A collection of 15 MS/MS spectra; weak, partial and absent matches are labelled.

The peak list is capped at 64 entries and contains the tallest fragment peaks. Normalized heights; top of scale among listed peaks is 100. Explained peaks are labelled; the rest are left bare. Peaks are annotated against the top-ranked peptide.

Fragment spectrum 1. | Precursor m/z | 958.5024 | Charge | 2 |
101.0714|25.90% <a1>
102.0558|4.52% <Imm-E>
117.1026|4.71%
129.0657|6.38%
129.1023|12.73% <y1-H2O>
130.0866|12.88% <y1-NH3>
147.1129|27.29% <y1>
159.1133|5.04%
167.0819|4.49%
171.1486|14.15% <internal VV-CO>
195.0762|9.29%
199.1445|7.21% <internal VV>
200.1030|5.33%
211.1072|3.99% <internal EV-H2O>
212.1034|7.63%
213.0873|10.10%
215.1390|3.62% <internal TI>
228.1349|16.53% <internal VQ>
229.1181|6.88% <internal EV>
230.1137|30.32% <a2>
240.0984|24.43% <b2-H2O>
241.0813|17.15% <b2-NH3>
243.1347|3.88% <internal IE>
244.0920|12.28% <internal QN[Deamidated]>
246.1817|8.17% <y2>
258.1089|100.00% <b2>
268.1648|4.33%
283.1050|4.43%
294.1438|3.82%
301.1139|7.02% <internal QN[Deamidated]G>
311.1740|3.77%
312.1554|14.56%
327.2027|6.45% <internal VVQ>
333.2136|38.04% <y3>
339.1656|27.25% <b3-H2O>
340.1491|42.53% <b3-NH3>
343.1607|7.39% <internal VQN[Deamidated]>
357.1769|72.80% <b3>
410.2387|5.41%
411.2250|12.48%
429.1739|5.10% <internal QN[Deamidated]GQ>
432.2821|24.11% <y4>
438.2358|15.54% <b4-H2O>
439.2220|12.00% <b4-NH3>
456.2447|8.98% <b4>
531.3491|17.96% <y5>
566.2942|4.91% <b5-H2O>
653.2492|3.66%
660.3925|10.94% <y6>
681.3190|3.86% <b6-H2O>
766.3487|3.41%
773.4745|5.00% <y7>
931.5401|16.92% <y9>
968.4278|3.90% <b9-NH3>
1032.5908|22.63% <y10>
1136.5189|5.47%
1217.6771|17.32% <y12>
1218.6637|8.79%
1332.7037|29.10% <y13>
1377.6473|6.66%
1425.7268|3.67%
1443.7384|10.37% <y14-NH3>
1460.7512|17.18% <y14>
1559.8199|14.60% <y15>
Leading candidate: QEVVQN[Deamidated]GQTGTIEVVSVK
ID confidence: strong
Calculated mass: 1914.9898 Da | Bond coverage: 14 of 17 | Protein match: Membrane protein (H16_A0993, Q0KCY5) | Organism: Cupriavidus necator | Measured neutral mass: 1914.990 Da

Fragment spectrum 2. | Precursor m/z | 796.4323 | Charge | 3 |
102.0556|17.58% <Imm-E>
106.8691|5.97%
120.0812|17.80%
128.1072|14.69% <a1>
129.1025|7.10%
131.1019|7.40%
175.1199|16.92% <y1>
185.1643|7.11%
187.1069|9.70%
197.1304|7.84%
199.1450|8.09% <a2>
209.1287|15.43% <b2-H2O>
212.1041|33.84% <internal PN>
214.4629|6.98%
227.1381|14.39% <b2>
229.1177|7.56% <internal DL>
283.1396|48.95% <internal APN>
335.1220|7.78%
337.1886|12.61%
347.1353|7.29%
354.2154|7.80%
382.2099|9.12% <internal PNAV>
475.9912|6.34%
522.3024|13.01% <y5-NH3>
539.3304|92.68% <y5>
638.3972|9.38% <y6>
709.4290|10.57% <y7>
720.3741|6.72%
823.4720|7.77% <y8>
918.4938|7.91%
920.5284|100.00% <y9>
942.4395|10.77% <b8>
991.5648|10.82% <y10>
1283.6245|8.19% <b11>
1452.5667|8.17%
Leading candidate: [Acetyl]-LAEDKDLDLVEIAPNAVPPVAR
ID confidence: weak
Measured neutral mass: 2386.275 Da

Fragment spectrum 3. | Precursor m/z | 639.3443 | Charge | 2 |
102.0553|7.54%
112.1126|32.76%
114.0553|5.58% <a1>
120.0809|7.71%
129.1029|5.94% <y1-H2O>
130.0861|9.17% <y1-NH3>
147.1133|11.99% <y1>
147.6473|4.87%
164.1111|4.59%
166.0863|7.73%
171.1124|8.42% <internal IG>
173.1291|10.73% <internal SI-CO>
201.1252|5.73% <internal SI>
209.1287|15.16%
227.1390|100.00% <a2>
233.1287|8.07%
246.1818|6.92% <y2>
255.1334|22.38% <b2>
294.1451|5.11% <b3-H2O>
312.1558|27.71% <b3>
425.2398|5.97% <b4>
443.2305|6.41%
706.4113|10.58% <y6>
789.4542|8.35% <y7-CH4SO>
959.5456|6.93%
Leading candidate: [Delta:H(2)C(2)]-DIGLM[Oxidation]PYSIVK
ID confidence: strong
Calculated mass: 1276.6737 Da | Bond coverage: 6 of 10 | Protein match: Chaperone protein DnaK (dnaK, Q0K757) | Organism: Cupriavidus necator | Measured neutral mass: 1276.674 Da

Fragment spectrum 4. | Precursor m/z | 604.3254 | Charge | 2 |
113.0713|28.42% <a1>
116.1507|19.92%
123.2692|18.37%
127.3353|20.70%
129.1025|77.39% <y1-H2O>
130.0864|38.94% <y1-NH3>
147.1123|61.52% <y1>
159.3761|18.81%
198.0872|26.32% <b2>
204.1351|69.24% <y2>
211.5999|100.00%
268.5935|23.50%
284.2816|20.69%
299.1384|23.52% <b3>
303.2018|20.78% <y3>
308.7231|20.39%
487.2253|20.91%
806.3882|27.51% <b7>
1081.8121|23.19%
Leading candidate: [Delta:H(2)C(2)]-NGTLQHEVVGK
ID confidence: strong
Calculated mass: 1206.6357 Da | Bond coverage: 6 of 10 | Protein match: Small ribosomal subunit protein uS5 (rpsE, Q0K636) | Organism: Cupriavidus necator | Measured neutral mass: 1206.636 Da

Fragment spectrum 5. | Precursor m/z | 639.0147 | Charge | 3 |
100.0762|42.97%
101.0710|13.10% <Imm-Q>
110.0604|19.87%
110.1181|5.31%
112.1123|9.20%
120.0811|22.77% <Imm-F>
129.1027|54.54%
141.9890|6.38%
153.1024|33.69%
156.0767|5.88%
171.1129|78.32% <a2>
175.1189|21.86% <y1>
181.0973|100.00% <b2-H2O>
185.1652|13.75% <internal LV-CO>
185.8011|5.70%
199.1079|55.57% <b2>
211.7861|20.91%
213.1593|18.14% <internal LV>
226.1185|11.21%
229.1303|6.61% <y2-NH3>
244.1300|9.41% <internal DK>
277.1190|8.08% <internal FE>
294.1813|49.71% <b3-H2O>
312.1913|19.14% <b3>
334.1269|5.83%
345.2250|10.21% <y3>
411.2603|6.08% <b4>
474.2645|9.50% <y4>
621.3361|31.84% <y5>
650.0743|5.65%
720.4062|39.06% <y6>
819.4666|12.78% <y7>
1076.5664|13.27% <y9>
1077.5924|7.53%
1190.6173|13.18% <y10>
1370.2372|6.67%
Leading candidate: [Delta:H(2)C(2)]-ATLVADKNEQVVFEVAR
ID confidence: strong
Calculated mass: 1914.0211 Da | Bond coverage: 11 of 16 | Protein match: Large ribosomal subunit protein uL23 (rplW, Q0K621) | Organism: Cupriavidus necator | Measured neutral mass: 1914.022 Da

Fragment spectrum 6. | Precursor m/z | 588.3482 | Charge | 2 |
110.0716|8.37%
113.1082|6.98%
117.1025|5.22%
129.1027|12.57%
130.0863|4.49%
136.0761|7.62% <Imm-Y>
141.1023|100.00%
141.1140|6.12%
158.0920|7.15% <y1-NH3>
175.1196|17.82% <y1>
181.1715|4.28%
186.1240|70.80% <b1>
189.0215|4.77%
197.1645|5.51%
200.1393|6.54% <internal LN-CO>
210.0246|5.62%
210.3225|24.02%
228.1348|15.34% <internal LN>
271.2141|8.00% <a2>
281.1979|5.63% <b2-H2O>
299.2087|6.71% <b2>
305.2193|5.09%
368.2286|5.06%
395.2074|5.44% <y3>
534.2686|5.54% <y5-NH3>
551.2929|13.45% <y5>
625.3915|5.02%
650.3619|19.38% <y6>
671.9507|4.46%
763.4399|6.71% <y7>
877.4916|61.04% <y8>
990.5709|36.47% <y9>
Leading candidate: [Carbamidomethyl]-KLNLVGVGYR
ID confidence: moderate
Alternatives: K[Carbamidomethyl]LNLVGVGYR, very weak
The fragments leave the site open.
Protein match: Large ribosomal subunit protein uL6 (rplF, Q0K634) | Organism: Cupriavidus necator | Measured neutral mass: 1174.682 Da

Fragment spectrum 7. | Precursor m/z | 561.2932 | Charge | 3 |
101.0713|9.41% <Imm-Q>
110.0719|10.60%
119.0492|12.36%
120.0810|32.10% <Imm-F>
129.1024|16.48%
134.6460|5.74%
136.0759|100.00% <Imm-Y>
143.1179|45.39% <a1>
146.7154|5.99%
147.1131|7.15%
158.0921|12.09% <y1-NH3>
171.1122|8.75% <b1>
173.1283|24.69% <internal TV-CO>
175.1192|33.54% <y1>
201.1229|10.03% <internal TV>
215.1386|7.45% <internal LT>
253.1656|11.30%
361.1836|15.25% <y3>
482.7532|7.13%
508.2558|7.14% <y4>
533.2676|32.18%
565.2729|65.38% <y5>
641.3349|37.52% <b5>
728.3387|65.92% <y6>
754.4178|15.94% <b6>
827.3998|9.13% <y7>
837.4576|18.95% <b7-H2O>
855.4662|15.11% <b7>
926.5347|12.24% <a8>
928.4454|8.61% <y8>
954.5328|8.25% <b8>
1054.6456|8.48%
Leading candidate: [Carbamidomethyl]-IREQGLTVYGFGER
ID confidence: weak
Alternatives: IRE[Carbamidomethyl]QGLTVYGFGER, very weak
The fragments leave the site open.
Measured neutral mass: 1680.858 Da

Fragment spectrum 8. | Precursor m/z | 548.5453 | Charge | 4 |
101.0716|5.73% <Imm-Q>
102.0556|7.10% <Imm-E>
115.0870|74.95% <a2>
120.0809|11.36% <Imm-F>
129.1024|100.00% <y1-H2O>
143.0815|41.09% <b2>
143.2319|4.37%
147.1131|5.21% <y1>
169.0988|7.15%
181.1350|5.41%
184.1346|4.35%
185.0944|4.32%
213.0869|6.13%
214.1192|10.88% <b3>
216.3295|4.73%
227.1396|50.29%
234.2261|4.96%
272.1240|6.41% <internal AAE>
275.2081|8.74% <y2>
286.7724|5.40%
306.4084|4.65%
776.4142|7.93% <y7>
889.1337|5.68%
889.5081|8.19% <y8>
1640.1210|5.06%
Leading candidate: AAAAEIFKN[Deamidated]SQAVIDSIADKK
ID confidence: moderate
Alternatives: AAAAEIFKNSQ[Deamidated]AVIDSIADKK, very weak
Protein match: Small ribosomal subunit protein bS20 (rpsT, Q0K781) | Organism: Cupriavidus necator | Measured neutral mass: 2190.152 Da

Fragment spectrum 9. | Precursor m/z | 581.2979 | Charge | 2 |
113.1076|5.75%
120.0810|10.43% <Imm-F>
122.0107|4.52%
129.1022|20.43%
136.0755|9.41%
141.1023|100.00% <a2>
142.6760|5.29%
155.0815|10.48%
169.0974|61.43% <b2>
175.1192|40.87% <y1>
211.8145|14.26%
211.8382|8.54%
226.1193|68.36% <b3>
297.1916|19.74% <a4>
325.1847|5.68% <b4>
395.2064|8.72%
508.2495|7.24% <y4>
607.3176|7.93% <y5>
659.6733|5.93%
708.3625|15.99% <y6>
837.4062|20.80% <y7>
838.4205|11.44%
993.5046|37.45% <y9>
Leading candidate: [Delta:H(2)C(2)]-AAGVETVAFDR
ID confidence: moderate
Measured neutral mass: 1160.581 Da

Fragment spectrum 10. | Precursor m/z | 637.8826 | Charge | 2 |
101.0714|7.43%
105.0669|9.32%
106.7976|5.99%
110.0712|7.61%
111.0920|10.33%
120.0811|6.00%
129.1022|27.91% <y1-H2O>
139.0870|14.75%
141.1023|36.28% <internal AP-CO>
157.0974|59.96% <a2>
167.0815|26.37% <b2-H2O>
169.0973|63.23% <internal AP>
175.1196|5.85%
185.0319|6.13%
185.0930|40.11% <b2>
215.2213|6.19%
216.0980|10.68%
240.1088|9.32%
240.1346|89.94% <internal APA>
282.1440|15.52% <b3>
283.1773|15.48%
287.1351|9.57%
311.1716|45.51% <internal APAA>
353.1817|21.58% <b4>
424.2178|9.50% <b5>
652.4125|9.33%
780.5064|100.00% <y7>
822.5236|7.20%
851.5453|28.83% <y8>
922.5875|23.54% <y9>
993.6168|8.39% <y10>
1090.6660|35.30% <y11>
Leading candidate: [Acetyl]-AAPAAAPVARPLK
ID confidence: very weak
Measured neutral mass: 1273.751 Da

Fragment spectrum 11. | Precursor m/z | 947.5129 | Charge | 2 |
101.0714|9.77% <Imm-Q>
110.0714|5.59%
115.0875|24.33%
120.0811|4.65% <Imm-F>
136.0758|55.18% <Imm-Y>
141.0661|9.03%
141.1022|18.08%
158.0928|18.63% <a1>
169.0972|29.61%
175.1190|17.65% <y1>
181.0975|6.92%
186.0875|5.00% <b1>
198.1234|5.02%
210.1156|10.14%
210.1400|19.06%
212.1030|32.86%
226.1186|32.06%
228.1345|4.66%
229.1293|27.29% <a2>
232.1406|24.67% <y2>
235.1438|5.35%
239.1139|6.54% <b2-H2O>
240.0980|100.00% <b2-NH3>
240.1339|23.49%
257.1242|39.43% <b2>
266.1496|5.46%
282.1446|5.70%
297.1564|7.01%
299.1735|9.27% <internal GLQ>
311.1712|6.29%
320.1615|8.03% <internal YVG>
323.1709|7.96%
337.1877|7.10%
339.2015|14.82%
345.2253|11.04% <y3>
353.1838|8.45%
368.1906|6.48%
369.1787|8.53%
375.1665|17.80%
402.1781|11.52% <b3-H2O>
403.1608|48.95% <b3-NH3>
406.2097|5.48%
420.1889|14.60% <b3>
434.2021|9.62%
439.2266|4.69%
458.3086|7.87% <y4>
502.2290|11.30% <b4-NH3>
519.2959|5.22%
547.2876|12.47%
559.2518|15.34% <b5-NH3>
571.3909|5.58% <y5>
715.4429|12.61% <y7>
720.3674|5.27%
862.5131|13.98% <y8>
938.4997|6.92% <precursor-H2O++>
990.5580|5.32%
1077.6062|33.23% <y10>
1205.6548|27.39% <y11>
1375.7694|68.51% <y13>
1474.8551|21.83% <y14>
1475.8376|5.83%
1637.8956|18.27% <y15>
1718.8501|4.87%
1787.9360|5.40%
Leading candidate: [Carbamidomethyl]-QAYVGLQSQFGSLLLGR
ID confidence: weak
Measured neutral mass: 1893.011 Da

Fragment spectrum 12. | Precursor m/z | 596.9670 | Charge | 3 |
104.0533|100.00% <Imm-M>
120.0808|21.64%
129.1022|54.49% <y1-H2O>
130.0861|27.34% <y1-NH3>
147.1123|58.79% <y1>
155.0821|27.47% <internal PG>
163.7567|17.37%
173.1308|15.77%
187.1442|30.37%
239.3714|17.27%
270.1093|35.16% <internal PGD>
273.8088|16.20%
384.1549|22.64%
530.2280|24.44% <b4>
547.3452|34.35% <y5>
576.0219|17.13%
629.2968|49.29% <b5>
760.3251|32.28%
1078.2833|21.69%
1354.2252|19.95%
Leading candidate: [Delta:H(2)C(2)]-DKEMVMPGDNVSITVK
ID confidence: very weak
Measured neutral mass: 1787.879 Da

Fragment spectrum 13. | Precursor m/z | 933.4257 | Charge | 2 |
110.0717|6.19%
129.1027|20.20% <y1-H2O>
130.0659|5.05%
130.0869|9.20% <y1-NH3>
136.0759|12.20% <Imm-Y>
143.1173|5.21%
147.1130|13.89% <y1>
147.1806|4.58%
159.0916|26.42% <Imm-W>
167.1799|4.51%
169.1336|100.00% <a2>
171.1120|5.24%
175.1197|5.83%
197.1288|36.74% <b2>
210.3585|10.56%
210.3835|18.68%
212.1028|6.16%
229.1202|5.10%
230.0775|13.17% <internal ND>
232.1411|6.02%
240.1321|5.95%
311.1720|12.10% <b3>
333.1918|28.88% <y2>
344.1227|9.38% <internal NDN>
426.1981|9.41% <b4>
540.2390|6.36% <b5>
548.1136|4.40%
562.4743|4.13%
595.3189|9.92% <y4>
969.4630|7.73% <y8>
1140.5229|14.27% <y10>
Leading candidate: [Delta:H(2)C(2)]-AVNDNWGNGTSEYVWK
ID confidence: strong
Calculated mass: 1864.8380 Da | Bond coverage: 9 of 15 | Protein match: OmpA family protein (H16_A0788, Q0KDI6) | Organism: Cupriavidus necator | Measured neutral mass: 1864.837 Da

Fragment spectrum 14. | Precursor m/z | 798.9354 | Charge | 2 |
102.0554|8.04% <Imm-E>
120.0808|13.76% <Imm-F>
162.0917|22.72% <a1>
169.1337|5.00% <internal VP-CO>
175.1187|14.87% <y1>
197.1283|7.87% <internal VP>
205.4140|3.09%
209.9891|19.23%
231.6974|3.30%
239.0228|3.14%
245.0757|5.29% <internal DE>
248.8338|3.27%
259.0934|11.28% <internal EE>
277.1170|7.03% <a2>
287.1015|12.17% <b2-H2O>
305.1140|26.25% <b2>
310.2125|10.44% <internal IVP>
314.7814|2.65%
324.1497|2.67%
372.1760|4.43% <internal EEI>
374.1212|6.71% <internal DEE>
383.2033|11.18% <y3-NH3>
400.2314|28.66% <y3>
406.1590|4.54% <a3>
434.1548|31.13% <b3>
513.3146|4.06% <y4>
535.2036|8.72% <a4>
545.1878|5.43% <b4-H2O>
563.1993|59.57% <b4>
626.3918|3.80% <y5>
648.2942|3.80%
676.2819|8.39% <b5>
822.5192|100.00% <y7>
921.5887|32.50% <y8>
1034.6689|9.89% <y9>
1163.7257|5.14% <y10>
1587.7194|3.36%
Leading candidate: [Acetyl]-FDEEIVPVLIPQR
ID confidence: strong
Calculated mass: 1595.8559 Da | Bond coverage: 9 of 12 | Protein match: Acetyl-CoA acetyltransferase (phaA, P14611) | Organism: Cupriavidus necator | Measured neutral mass: 1595.856 Da

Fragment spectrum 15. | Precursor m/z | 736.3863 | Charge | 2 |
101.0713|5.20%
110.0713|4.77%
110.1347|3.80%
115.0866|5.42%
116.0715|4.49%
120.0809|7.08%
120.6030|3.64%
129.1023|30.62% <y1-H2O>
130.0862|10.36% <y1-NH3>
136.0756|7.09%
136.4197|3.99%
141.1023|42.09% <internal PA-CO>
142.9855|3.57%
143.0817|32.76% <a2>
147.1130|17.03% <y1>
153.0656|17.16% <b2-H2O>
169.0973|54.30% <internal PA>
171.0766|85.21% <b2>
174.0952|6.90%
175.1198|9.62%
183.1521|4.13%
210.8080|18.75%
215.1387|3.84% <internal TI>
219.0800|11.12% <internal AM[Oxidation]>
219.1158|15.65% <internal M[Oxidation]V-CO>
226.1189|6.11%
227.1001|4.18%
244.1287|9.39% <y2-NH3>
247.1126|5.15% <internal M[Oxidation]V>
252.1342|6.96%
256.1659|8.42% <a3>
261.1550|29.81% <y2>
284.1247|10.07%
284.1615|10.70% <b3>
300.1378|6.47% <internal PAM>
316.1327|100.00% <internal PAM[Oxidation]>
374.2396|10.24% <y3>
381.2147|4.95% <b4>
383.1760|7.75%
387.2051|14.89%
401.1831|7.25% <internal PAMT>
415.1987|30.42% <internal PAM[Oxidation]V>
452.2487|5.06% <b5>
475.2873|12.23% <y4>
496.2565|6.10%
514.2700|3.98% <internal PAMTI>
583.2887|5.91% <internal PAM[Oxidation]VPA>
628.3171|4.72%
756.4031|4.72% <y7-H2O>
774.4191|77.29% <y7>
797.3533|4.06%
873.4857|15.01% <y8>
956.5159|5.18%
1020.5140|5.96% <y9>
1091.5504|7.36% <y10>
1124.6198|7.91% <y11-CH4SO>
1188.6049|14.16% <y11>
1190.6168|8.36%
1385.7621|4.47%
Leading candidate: [Acetyl]-AGLPAM[Oxidation]VPAMTINK
ID confidence: strong
Calculated mass: 1470.7575 Da | Bond coverage: 10 of 13 | Protein match: Acetyl-CoA acetyltransferase (phaA, P14611) | Organism: Cupriavidus necator | Measured neutral mass: 1470.758 Da

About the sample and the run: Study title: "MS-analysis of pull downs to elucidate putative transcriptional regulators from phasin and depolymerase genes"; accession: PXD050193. The origin of the sample is Cupriavidus necator H16. Proteolysis was carried out with trypsin. These spectra were measured on Q Exactive HF. These are deconvoluted peaks, so an ion of higher charge, the precursor included, can appear at its 1+ m/z.